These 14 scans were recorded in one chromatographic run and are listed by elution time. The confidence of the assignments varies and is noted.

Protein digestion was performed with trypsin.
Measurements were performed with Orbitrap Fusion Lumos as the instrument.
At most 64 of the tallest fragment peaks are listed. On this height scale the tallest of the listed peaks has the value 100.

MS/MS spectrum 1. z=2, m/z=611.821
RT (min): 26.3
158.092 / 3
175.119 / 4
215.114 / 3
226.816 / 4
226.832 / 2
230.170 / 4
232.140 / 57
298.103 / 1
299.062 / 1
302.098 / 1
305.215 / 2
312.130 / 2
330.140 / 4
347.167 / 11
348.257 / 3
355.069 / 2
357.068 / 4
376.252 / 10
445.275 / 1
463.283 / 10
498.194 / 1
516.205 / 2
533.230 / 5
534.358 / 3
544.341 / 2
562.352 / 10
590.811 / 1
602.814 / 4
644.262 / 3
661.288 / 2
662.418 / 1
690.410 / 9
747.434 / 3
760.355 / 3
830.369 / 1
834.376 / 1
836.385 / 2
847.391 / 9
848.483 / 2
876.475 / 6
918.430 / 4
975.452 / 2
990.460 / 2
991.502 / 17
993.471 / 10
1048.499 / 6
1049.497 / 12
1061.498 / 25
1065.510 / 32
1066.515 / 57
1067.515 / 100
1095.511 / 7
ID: (tmtpro)-ASVQGEDGR
How sure: 99%
Identified fragments: 232.140: y2, 991.502: b7, 347.167: y3, 562.352: b3, 376.252: b1, 463.283: b2, 847.391: y8, 690.410: b4, 876.475: b6, 533.230: y5, 175.119: y1, 330.140: y3-NH3, 602.814: parent-H2O(2+), 760.355: y7, 158.092: y1-NH3, 747.434: b5, 644.262: y6-NH3, 348.257: a1, 534.358: a3, 215.114: y2-NH3, 661.288: y6, 305.215: intact tag, 516.205: y5-NH3, 848.483: a6, 544.341: b3-H2O, 445.275: b2-H2O, 830.369: y8-NH3, 662.418: a4, 302.098: GED internal

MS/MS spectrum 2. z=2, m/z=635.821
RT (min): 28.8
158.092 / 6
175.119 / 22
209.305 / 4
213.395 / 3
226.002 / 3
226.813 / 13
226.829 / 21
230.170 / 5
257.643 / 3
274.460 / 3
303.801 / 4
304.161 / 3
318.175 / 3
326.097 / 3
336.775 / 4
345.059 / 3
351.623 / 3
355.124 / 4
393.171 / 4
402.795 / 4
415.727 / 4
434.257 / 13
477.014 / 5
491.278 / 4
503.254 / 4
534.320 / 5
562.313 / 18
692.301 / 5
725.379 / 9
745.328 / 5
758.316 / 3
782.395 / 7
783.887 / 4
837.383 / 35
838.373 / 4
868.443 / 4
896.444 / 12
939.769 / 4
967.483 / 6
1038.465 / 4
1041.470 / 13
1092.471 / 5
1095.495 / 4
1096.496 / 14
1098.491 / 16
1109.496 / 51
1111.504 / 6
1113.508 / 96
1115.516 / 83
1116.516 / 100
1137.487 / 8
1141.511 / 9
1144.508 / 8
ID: (tmtpro)-EGAYGNAER
How sure: 99%
Identified fragments: 837.383: y8, 175.119: y1, 562.313: b3, 434.257: b1, 896.444: b6, 725.379: b4, 782.395: b5, 967.483: b7, 158.092: y1-NH3, 692.301: y6-NH3, 534.320: a3, 868.443: a6, 491.278: b2, 304.161: y2

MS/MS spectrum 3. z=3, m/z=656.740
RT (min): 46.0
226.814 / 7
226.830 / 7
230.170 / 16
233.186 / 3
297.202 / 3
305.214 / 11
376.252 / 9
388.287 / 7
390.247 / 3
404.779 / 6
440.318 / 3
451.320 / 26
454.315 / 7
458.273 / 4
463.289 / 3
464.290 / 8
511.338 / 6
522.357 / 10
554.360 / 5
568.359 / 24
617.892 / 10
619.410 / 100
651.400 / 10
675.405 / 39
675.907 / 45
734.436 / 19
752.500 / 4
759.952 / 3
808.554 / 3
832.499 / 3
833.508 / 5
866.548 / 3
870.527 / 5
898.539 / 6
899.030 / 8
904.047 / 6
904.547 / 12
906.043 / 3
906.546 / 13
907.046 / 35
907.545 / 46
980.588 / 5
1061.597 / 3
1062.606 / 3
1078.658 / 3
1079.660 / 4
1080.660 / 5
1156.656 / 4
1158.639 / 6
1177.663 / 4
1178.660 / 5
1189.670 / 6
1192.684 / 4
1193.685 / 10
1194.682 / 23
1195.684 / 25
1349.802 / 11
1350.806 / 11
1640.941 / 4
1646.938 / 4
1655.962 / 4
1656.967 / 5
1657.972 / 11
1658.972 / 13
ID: (tmtpro)-AK(tmtpro)VNNVDPAK(tmtpro)
How sure: 99%
Identified fragments: 619.410: y3, 675.907: b7(2+)+i, 675.405: b7(2+), 451.320: y1, 568.359: b5(2+), 734.436: y4, 1350.806: b7+i, 305.214: intact tag, 1349.802: b7, 522.357: y2, 617.892: b6(2+), 376.252: b1, 454.315: b3(2+), 511.338: b4(2+), 404.779: b2(2+), 833.508: y5, 1062.606: y7+i, 1061.597: y7, 808.554: b2

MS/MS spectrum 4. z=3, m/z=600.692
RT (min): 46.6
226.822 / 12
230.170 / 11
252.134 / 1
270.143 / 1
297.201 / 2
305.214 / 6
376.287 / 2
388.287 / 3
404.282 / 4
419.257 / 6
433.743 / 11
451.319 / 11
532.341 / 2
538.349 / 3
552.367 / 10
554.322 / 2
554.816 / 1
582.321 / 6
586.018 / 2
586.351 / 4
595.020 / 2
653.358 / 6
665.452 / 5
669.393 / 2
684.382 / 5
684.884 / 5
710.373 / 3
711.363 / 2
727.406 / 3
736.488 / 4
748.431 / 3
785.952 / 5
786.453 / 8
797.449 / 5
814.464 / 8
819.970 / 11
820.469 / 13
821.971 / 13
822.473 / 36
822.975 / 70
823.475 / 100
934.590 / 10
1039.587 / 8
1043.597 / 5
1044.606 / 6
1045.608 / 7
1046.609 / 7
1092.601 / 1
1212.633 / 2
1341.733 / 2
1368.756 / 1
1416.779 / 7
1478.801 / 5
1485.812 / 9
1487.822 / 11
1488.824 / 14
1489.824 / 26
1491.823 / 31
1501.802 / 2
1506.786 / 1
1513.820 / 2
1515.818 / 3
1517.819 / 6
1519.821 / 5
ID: (tmtpro)-NYAGRPTALTK(tmtpro)
How sure: 90%
Identified fragments: 433.743: b5(2+), 451.319: y1, 934.590: y6, 552.367: y2, 653.358: b3, 419.257: b1, 305.214: intact tag, 582.321: b2, 665.452: y3, 736.488: y4, 710.373: b4, 595.020: parent-NH3(3+), 554.322: a2

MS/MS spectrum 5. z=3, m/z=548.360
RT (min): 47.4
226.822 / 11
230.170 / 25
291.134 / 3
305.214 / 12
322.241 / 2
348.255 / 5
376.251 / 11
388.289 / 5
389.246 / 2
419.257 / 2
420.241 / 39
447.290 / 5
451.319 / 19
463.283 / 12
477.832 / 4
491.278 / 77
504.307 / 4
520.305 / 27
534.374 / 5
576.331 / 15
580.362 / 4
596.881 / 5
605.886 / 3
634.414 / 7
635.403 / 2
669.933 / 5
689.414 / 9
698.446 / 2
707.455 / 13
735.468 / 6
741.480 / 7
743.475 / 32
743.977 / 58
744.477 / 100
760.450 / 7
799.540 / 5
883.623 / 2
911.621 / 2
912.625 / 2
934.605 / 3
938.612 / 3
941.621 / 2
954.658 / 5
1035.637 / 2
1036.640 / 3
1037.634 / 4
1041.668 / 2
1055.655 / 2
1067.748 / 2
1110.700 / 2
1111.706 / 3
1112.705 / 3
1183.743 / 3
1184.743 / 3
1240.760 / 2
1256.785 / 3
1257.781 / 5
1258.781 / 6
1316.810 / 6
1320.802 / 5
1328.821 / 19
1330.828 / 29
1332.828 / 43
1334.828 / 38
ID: (tmtpro)-AAELAK(tmtpro)K(tmtpro)
How sure: 55%
Other candidates: (tmtpro)-AAEIAK(tmtpro)K(tmtpro), 35%
Mass alone cannot separate the I and L versions.
Identified fragments under the best match: 451.319: y1, 576.331: b3, 305.214: intact tag, 376.251: b1, 689.414: b4, 760.450: b5, 634.414: y6(2+), 348.255: a1, 534.374: y4(2+), 596.881: b6(2+), 447.290: b2, 954.658: y3, 477.832: y3(2+), 1067.748: y4, 883.623: y2

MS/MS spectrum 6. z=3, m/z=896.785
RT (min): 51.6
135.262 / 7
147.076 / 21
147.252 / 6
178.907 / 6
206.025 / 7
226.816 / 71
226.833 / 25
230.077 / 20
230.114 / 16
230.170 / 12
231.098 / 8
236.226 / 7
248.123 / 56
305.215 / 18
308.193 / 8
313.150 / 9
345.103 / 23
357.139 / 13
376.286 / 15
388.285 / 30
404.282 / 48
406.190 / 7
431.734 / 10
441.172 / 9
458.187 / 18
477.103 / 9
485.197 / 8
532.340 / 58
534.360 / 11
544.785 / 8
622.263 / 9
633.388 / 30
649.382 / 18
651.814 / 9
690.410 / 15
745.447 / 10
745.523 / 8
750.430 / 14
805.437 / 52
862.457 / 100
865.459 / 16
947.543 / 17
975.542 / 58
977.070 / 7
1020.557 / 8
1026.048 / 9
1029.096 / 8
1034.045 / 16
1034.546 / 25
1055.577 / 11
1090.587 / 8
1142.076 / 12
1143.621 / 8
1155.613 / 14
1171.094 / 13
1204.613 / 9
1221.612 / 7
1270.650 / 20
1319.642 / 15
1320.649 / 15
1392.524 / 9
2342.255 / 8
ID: (tmtpro)-VQTGDGINNDVDTK(tmtpro)TDGTTQ picked at isotope +1
How sure: 90%
Identified fragments: 862.457: b6, 975.542: b7, 532.340: b2, 248.123: y2, 805.437: b5, 404.282: b1, 633.388: b3, 147.076: y1, 1270.650: y9, 230.077: ND internal, 649.382: DTK(tmtpro) internal, 305.215: intact tag, 947.543: a7, 230.114: y2-H2O, 376.286: a1, 690.410: b4, 1155.613: y8, 750.430: DTK(tmtpro)T internal, 534.360: TK(tmtpro) internal, 622.263: y6, 231.098: y2-NH3, 406.190: y4

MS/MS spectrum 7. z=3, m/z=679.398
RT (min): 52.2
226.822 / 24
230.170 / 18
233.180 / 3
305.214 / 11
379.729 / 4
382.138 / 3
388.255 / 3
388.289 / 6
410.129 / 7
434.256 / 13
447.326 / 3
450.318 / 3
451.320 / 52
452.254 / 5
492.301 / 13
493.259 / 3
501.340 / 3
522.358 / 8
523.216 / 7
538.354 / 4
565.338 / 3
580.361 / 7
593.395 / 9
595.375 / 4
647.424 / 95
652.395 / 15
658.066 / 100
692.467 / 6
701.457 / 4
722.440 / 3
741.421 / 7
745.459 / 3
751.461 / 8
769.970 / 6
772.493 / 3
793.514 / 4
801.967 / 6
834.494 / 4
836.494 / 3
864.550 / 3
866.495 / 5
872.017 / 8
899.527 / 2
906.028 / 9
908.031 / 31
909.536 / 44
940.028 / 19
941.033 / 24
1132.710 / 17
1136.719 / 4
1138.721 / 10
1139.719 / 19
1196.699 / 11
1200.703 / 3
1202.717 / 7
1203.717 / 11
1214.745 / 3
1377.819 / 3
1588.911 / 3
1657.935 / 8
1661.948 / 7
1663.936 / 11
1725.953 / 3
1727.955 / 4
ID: (tmtpro)-EPARPM(ox)VAIVGGSK(tmtpro)
How sure: 99%
Identified fragments: 658.066: parent-CH4SO(3+), 451.320: y1, 652.395: y4, 434.256: b1, 305.214: intact tag, 751.461: y5, 741.421: b4-NH3, 801.967: y13(2+), 769.970: y13-CH4SO(2+), 379.729: b4(2+), 595.375: y3, 538.354: y2, 493.259: b6-NH3(2+), 864.550: y6, 1214.745: y10-CH4SO, 1377.819: b11-CH4SO

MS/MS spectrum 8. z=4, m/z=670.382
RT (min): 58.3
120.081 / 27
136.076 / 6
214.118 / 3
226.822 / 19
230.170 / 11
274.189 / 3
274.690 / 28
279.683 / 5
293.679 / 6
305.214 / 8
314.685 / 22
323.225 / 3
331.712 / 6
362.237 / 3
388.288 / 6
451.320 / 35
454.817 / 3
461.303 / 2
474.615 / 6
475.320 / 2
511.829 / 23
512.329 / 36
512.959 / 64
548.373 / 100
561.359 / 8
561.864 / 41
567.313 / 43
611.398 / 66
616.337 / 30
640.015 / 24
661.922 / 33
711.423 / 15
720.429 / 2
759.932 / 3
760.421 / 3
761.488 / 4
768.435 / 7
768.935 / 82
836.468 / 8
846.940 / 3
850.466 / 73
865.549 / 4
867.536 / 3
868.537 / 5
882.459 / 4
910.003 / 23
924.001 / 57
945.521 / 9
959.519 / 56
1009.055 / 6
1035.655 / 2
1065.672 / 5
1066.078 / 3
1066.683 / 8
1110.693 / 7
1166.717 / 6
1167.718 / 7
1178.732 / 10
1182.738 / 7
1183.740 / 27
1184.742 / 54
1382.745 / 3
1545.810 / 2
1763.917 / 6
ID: (tmtpro)-K(tmtpro)RLENGDDYFAVNPK(tmtpro)
How sure: 99%
Identified fragments: 548.373: y2, 768.935: b8(2+), 850.466: b9(2+), 512.959: b8(3+), 924.001: b10(2+), 959.519: b11(2+), 567.313: b9(3+), 451.320: y1, 616.337: b10(3+), 274.690: y2(2+), 120.081: F immonium, 640.015: b11(3+), 711.423: b7(2+), 305.214: intact tag, 331.712: y3(2+), 474.615: b7(3+), 1009.055: b12(2+), 136.076: Y immonium, 761.488: y4, 760.421: b8-NH3(2+), 759.932: b8-H2O(2+), 214.118: VN internal, 1066.078: b13(2+)

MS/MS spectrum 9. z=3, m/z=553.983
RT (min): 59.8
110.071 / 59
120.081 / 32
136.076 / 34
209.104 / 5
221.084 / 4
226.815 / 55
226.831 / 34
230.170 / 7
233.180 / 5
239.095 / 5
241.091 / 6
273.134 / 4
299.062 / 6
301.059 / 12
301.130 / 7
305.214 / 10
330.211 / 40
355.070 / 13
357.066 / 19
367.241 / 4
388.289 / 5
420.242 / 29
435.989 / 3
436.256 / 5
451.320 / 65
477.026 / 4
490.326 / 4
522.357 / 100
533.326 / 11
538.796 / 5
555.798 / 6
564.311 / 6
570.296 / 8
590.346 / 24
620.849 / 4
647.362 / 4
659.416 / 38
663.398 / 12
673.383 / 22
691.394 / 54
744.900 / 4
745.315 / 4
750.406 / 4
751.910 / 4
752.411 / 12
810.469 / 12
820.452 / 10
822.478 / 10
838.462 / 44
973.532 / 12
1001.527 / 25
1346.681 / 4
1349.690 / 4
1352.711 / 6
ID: (tmtpro)-DLGTFYHAK(tmtpro)
How sure: 99%
Identified fragments: 522.357: y2, 451.320: y1, 110.071: H immonium, 691.394: b4, 838.462: b5, 330.211: y3(2+), 659.416: y3, 136.076: Y immonium, 120.081: F immonium, 420.242: b1, 1001.527: b6, 590.346: b3, 673.383: b4-H2O, 810.469: a5, 973.532: a6, 663.398: a4, 533.326: b2, 822.478: y4, 820.452: b5-H2O, 305.214: intact tag, 301.130: YH internal, 555.798: y7-NH3(2+), 564.311: y7(2+), 209.104: HA internal, 273.134: YH-CO internal, 620.849: y8(2+)

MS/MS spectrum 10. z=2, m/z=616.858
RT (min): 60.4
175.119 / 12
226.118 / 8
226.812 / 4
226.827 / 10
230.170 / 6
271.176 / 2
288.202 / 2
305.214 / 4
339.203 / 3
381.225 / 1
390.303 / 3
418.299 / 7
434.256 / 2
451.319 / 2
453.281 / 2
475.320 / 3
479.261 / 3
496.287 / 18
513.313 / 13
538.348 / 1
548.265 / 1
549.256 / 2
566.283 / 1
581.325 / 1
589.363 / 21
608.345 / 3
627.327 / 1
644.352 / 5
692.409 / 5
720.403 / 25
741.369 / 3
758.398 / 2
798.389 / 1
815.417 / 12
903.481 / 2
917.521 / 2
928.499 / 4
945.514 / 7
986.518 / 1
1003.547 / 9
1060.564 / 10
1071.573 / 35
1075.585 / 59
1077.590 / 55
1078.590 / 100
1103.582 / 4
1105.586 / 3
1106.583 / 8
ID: (tmtpro)-LGNMPQIR
How sure: 99%
Identified fragments: 720.403: b4, 589.363: b3, 496.287: y4-NH3, 513.313: y4, 175.119: y1, 815.417: y7, 418.299: b1, 945.514: b6, 692.409: a4, 644.352: y5, 305.214: intact tag, 339.203: PQI internal, 390.303: a1, 475.320: b2, 741.369: y6-NH3, 608.345: parent-NH3(2+), 271.176: y2-NH3, 288.202: y2, 758.398: y6, 917.521: a6, 627.327: y5-NH3, 798.389: y7-NH3

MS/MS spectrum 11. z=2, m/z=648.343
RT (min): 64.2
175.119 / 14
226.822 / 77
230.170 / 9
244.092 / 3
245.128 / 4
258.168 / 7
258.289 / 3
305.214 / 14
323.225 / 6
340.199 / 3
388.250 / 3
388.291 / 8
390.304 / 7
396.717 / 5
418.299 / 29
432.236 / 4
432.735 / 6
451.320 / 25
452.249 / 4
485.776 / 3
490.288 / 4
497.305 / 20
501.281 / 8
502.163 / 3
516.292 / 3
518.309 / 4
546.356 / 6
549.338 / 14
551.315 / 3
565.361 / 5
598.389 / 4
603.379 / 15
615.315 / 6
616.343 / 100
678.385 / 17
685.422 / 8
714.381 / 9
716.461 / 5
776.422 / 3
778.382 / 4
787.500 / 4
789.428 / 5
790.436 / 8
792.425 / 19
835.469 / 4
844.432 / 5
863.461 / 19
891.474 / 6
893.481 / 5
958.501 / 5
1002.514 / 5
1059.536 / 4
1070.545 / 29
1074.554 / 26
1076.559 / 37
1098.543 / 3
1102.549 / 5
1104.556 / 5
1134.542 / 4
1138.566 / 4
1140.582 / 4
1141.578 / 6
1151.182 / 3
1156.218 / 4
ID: (tmtpro)-M(ox)YYPFVR
How sure: 90%
Identified fragments: 616.343: parent-CH4SO(2+), 305.214: intact tag, 175.119: y1, 714.381: b3-CH4SO, 501.281: y4-NH3, 615.315: b2, 844.432: y6, 958.501: b5-CH4SO, 452.249: b1, 518.309: y4, 778.382: b3, 551.315: b2-CH4SO

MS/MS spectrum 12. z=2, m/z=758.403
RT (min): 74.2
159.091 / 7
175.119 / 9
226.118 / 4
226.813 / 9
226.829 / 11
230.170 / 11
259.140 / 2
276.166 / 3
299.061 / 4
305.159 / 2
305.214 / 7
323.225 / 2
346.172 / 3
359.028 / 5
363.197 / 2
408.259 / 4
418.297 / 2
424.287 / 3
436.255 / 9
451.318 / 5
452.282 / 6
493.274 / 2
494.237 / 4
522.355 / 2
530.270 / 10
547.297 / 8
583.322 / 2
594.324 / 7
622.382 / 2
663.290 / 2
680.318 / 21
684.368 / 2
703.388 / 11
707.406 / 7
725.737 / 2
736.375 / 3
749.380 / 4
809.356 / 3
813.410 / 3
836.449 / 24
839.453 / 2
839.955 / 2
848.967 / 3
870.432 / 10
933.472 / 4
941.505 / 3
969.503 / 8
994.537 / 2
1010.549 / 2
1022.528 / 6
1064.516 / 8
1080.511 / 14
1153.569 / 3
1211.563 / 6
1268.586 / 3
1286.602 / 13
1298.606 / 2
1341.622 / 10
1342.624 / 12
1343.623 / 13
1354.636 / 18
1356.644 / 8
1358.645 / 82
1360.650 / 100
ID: (tmtpro)-FMTEGVPQFR
How sure: 99%
Identified fragments: 703.388: y6, 530.270: y4-NH3, 870.432: b5, 175.119: y1, 547.297: y4, 969.503: b6, 1064.516: y9, 305.214: intact tag, 452.282: b1, 933.472: y8, 941.505: a6, 424.287: a1, 813.410: b4, 583.322: b2, 305.159: y2-NH3, 684.368: b3
Probable co-eluting peptide: (tmtpro)-MGTIEWMSTR (2+, m/z 758.38): 276.166: y2, 363.197: y3, 493.274: b2, 494.237: y4, 594.324: b3, 680.318: y5, 707.406: b4, 809.356: y6, 836.449: b5, 1022.528: b6, 1080.511: y9, 1153.569: b7

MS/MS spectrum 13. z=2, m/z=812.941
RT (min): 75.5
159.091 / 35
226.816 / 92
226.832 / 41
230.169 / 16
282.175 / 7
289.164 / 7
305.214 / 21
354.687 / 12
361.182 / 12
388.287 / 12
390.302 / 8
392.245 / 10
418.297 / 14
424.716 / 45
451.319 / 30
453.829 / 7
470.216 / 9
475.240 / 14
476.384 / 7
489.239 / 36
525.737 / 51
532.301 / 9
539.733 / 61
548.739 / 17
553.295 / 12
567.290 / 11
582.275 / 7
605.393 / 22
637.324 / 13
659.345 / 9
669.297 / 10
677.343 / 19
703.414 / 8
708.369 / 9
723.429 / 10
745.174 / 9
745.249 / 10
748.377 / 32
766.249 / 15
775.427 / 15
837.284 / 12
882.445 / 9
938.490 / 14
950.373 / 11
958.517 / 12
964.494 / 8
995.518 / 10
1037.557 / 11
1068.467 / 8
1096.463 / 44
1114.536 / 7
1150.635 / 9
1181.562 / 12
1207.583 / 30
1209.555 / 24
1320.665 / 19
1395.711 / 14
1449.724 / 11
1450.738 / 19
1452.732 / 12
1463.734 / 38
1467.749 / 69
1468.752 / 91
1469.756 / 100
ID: (tmtpro)-LGGENYVLWGGR
How sure: 90%
Identified fragments: 159.091: W immonium, 1207.583: y11, 305.214: intact tag, 775.427: b5, 418.297: b1, 475.240: y4, 938.490: b6, 1037.557: b7, 1150.635: b8, 964.494: y8, 390.302: a1, 289.164: y3

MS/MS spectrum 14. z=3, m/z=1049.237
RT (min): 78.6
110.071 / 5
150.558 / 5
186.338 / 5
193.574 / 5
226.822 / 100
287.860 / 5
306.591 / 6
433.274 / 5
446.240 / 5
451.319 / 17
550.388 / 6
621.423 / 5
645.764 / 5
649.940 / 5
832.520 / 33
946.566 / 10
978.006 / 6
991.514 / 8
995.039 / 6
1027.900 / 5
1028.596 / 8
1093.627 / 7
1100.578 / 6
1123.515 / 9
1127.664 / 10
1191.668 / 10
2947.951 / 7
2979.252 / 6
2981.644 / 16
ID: (tmtpro)-QVGM(ox)ATLAVPIHNAEEAFNPNAVK(tmtpro)
How sure: 90%
Identified fragments: 832.520: y5, 451.319: y1, 946.566: y6, 1191.668: b9, 991.514: b16(2+), 1093.627: y7, 550.388: y2, 978.006: y15(2+), 1100.578: b18(2+), 1027.900: parent-CH4SO(3+), 621.423: y3, 433.274: b1, 110.071: H immonium